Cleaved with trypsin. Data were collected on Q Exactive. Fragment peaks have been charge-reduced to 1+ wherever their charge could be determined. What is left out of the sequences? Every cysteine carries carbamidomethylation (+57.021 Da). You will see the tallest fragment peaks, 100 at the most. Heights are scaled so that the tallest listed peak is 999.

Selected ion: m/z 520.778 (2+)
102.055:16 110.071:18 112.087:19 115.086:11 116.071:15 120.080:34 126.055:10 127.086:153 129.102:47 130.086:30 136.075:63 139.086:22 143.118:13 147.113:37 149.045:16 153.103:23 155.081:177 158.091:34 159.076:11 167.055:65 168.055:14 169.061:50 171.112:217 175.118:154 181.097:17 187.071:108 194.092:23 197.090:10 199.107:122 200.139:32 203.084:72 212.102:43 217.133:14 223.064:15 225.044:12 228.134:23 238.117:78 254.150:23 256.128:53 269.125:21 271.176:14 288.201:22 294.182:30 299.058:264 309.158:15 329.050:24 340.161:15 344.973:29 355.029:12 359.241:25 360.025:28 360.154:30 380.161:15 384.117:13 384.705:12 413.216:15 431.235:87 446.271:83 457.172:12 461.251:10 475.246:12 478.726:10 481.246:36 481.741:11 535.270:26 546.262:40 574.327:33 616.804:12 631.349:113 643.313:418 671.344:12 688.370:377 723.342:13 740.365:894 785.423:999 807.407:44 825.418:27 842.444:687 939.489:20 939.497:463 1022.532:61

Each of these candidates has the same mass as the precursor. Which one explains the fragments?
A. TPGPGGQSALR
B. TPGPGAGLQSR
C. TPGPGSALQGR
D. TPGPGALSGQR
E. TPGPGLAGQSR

Candidate A, TPGPGGQSALR. Matched ions (b and y): 12 for A, 9 for B, 8 for C, 9 for D and 8 for E.

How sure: 0.99
Peak identities: 112.087 [imm(R-NH3)]; 127.086 [int PG-CO]; 155.081 [int PG]; 158.091 [y1-NH3]; 159.076 [int SA]; 171.112 [a2]; 175.118 [y1]; 181.097 [b2-H2O]; 199.107 [b2]; 212.102 [int GPG]; 228.134 [a3]; 238.117 [b3-H2O]; 256.128 [b3]; 269.125 [int GPGG]; 271.176 [y2-NH3]; 288.201 [y2]; 340.161 [int PGGQ]; 359.241 [y3]; 384.705 [y8-NH3^2+]; 413.216 [y9-NH3^2+]; 446.271 [y4]; 461.251 [y10-H2O^2+]; 574.327 [y5]; 631.349 [y6]; 671.344 [y7-NH3]; 688.370 [y7]; 785.423 [y8]; 825.418 [y9-NH3]; 842.444 [y9]; 939.497 [y10]